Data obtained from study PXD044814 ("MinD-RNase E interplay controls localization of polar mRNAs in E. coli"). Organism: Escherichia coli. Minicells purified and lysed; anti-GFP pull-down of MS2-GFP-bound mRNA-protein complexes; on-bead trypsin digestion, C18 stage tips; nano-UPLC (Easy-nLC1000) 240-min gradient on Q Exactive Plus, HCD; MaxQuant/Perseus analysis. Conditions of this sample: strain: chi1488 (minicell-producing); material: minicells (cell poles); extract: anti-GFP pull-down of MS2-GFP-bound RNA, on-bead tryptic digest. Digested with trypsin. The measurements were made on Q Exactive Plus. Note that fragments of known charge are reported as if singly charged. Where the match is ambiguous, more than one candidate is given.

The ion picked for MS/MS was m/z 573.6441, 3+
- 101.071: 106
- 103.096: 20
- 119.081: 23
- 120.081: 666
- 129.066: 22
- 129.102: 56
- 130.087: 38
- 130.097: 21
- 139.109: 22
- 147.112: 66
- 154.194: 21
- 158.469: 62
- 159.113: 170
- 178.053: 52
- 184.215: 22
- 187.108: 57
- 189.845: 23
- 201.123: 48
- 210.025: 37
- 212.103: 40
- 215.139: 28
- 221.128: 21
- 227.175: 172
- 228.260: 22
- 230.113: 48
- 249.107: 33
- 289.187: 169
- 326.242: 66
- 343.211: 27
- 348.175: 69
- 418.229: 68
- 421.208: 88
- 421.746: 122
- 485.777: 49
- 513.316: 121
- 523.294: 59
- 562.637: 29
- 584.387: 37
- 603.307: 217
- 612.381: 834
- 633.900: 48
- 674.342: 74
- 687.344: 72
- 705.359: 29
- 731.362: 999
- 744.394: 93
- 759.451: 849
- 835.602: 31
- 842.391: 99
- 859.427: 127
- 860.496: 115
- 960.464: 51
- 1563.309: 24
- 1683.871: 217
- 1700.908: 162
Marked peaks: 147.112 -> y1 +K; 289.187 -> y3 +AA; 418.229 -> y4 +E; 603.307 -> y6 +NA; 674.342 -> y7 +A; 731.362 -> y8 +G; 859.427 -> y9 +Q; 960.464 -> y10 +T; 187.108 -> b2 +SV; 343.211 -> b3 +R; 513.316 -> b5 +VA; 612.381 -> b6 +V; 759.451 -> b7 +F; 860.496 -> b8 +T; 523.294 -> b10²⁺ +QG; 129.102 -> y1-H2O; 130.087 -> y1-NH3; 201.123 -> y2-NH3; 842.391 -> y9-NH3; 421.208 -> y9-H2O²⁺; 421.746 -> b8-H2O²⁺; 485.777 -> b9-H2O²⁺; 159.113 -> a2; 584.387 -> a6; 129.066 -> int(GA); 212.103 -> int(TQ-H2O); 230.113 -> int(TQ); 101.071 -> imm Q; 120.081 -> imm F
Best hit: SVRVAVFTQGANAEAAK
Probability: 99%
Calculated mass: 1717.9111 Da
Error: -0.4 ppm
Explained intensity: 79%
Source protein: Large ribosomal subunit protein uL1 (rplA, P0A7L2)
Organism: Escherichia coli
Order not shown by the fragments: S1-V2, V4-A5, N12-A13